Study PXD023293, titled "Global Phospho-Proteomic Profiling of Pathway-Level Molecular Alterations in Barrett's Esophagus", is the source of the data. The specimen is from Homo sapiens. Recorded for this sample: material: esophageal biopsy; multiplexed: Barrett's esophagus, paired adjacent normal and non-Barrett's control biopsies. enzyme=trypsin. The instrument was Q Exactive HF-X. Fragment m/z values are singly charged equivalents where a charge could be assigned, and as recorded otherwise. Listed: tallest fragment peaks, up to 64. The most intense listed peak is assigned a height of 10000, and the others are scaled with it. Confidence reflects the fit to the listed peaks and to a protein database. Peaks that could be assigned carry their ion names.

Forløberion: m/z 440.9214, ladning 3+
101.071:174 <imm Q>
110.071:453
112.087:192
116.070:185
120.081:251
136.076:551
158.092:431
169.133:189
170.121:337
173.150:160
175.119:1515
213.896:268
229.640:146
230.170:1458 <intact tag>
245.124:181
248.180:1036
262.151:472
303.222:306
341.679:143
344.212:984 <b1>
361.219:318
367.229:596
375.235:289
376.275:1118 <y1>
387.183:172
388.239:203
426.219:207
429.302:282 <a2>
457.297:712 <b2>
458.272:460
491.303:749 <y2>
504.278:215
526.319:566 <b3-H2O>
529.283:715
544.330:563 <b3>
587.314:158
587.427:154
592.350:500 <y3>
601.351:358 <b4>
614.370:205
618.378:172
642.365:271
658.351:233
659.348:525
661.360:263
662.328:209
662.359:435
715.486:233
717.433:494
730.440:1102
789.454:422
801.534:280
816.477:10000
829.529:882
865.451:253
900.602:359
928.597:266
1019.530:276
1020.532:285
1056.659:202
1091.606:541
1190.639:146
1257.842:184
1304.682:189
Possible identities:
  (tmt)-NLSGQTDK(tmt)	99%
PTMs: a TMT 6/10/11-plex tag on the N-terminus and a TMT 6/10/11-plex tag on K8
Chemical formula: C50[13C]8H99N13[15N]2O19
Error: -2.0 ppm
Intensity explained: 21%
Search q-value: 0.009
Species: Homo sapiens
Observed mass: 1319.742 Da